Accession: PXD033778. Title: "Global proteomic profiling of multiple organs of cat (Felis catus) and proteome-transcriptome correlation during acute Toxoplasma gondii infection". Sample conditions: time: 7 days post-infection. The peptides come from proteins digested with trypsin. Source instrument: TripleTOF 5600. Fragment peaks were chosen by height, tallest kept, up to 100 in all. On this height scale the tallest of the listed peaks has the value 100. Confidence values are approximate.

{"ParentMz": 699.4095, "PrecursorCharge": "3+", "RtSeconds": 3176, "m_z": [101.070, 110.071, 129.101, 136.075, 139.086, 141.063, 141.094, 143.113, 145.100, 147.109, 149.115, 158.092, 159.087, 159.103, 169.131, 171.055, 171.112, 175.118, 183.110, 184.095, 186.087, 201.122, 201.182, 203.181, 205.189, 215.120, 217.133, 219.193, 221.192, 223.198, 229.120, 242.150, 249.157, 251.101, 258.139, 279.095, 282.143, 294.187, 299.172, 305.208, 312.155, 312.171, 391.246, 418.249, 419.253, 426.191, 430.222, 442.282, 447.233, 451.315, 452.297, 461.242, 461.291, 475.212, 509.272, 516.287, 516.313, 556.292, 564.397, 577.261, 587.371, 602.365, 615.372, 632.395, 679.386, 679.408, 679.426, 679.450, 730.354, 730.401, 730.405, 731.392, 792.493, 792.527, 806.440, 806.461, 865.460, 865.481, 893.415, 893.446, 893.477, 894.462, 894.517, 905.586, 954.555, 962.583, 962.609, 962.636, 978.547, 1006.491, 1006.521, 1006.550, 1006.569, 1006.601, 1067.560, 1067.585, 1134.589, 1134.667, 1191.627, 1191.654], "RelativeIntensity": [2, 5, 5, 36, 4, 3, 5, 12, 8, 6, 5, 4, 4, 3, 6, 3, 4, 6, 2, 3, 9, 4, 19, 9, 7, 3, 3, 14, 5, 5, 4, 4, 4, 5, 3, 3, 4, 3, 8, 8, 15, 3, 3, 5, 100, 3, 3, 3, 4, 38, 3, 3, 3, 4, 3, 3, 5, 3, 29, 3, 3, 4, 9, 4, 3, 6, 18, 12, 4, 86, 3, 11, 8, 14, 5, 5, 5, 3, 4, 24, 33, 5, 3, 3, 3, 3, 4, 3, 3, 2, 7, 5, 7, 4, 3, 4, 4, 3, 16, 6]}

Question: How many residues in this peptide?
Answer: It has 13 residues.

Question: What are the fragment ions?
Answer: 101.070 [Q immonium] | 136.075 [Y immonium] | 299.172 [internal-IQG] | 305.208 [cleaved tag] | 312.155 [internal-PVD] | 419.253 [b1+] | 451.315 [y1+] | 475.212 [internal-PVDY] | 516.313 [b2+] | 564.397 [y2+] | 587.371 [a3+] | 615.372 [b3+] | 679.426 [y3+] | 730.405 [b4+] | 792.527 [y4+] | 893.477 [b5+] | 905.586 [y5+] | 962.609 [y6+] | 978.547 [a6+] | 1006.550 [b6+] | 1134.589 [b7+] | 1191.627 [b8+]

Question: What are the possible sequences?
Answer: (+304.21)-NPVDYIQGLLDLK(+304.21)
Estimated confidence: 0.99
Alternatives: none in contention

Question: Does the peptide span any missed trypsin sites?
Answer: It has none.

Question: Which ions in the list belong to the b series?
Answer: b1, b2, b3, b4, b5, b6, b7 and b8.